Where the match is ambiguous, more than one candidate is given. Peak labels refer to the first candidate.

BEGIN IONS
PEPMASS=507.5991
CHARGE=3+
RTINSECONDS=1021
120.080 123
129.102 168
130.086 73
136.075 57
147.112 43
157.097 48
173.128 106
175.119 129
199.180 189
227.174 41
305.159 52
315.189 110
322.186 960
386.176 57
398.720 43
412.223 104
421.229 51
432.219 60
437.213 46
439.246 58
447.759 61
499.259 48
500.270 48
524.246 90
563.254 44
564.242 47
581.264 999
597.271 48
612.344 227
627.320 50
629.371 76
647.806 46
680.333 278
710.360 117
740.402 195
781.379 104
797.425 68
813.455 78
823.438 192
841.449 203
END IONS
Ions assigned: y1 +R 175.12 | y2 +F 322.19 | y3 +D 437.21 | y4 +S 524.25 | y5 +G 581.26 | y6 +V 680.33 | y7 +T 781.38 | y11 2+ 647.81 | b2 +LI 227.17 | b5 +RND 612.34 | b6 +Q 740.40 | b7 +T 841.45 | b7 2+ 421.23 | y2-NH3 305.16 | y5-H2O 563.25 | y5-NH3 564.24 | b7-H2O 823.44 | b7-H2O 2+ 412.22 | a2 199.18 | a7 813.46 | int. VG-CO 129.10 | int. VG 157.10 | int. RND 386.18 | int. IRND 499.26 | immonium F 120.08
ID: LIRNDQTVGSDFR
Posterior probability: 99%
Modifications: none; Molecular formula: C64H105N21O22; Bonds covered: 9 of 12; Source protein: Uncharacterized protein (CCNA_03557, A0A0H3CBW5); Organism: Caulobacter vibrioides; Order not fixed by the main ion series: R3-D5

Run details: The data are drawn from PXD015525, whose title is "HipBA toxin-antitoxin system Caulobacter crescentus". This one is from Caulobacter vibrioides NA1000. Enzymatic digestion was performed using trypsin. Instrument: Q Exactive (fragmentation by HCD).